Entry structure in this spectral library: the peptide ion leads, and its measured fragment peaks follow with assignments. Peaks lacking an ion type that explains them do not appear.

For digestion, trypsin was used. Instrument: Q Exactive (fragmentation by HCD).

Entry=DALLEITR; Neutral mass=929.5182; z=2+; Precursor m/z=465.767
#m/e	RA	Ion
112.0869	3	imm. R-NH3
157.1328	6	int(AL-CO)
158.0916	6	y1-NH3
159.0763	47	a2
175.1185	30	y1
185.1284	3	int(AL)
187.0711	52	b2
199.1803	21	int(LL-CO)
215.1384	7	int(IT)
227.1757	7	int(LL)
243.1335	11	int(LE)
259.1393	16	y2-NH3
272.1606	7	a3
276.1660	10	y2
300.1552	23	b3
356.2189	4	int(LLE)
389.2493	35	y3
500.2796	8	y4-H2O
518.2917	86	y4
631.3757	100	y5
744.4604	27	y6
How sure: 99%

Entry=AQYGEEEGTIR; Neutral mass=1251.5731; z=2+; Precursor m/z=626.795
#m/e	RA	Ion
112.0873	4	imm. R-NH3
136.0754	31	imm. Y
159.0772	3	int(GT)
172.1078	6	a2
175.1184	24	y1
183.0761	55	b2-NH3
187.0714	10	int(GE)
200.1026	86	b2
221.0914	6	int(YG)
259.0923	4	int(EE)
288.2036	4	y2
350.1372	5	int(YGE)
363.1674	4	b3
446.2728	28	y4
575.3098	19	y5
582.2683	8	y10-H2O(2+)
686.3488	3	y6-H2O
704.3568	22	y6
833.4017	14	y7
872.4163	4	y8-H2O
890.4197	68	y8
1035.4706	4	y9-H2O
1053.4802	100	y9
1164.5007	13	y10-NH3
How sure: 99%

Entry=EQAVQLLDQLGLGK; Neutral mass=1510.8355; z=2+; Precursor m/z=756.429
#m/e	RA	Ion
129.1022	10	y1-H2O
130.0862	6	y1-NH3
143.1176	14	int(AV-CO)
147.1134	10	y1
171.1123	5	int(AV)
186.1232	5	y2-H2O
187.1061	3	y2-NH3
200.1028	3	int(QA)
204.1340	26	y2
214.1549	5	int(QL-CO)
216.0963	3	int(DQ-CO)
228.1339	11	int(VQ)
240.0975	77	b2-H2O
241.0783	10	b2-NH3
242.1485	5	int(QL)
244.0930	6	int(DQ)
258.1084	36	b2
299.1709	15	int(QAV)
311.1344	100	b3-H2O
317.2192	10	y3
329.1454	35	b3
341.2190	4	int(VQL)
355.2327	3	int(QLL)
357.1771	6	int(LDQ)
374.2393	47	y4
400.2174	6	a4
410.2027	26	b4-H2O
412.2562	6	int(AVQL)
414.1976	3	int(DQLG)
428.2134	5	b4
470.2584	10	int(QLLD)
487.3237	20	y5
533.8143	5	y10-H2O(2+)
538.2606	8	b5-H2O
598.3584	11	y6-NH3
615.3826	17	y6
651.3439	10	b6-H2O
730.4084	32	y7
843.4916	33	y8
956.5745	36	y9
1066.6206	8	y10-H2O
1067.6129	26	y10-NH3
1084.6339	20	y10
1254.7371	13	y12
How sure: 99%

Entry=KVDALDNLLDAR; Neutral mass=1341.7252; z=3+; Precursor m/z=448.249
#m/e	RA	Ion
112.0872	3	imm. R-NH3
158.0920	8	y1-NH3
175.1187	27	y1
229.1313	4	y2-NH3
246.1555	100	y2
286.1368	2	int(VDA)
300.1547	4	int(DAL)
325.1866	3	b3-H2O
343.1968	5	b3
344.1568	4	y3-NH3
361.1822	52	y3
414.2351	14	b4
474.2668	34	y4
499.3213	5	a5
527.3162	14	b5
587.3489	8	y5
624.3304	5	b6-H2O
642.3448	15	b6
701.3984	3	y6
738.3746	3	b7-H2O
739.3589	8	b7-NH3
756.3876	12	b7
869.4733	3	b8
How sure: 99%